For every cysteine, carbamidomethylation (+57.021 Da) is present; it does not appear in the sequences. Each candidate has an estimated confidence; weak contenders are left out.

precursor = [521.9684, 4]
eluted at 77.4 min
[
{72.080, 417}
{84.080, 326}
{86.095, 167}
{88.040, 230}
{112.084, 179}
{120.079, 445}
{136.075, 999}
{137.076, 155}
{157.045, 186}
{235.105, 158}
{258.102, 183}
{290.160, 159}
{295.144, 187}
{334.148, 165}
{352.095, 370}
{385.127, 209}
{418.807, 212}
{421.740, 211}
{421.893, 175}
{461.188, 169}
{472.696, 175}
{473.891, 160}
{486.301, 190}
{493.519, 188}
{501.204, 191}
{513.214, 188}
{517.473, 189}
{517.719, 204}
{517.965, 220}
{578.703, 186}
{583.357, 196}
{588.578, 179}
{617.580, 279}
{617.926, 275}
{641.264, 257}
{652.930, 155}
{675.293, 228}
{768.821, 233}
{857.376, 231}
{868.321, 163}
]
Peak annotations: -
Proposed peptides: not identified

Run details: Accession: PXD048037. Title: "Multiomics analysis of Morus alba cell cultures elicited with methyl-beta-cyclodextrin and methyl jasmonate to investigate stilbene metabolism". The sample analysed here came from Morus alba. Sample conditions: material: suspension culture cells; extract: total protein, phenol extraction, tryptic digest. Enzyme: trypsin. Data were collected with CID fragmentation on 6550 iFunnel Q-TOF LC/MS.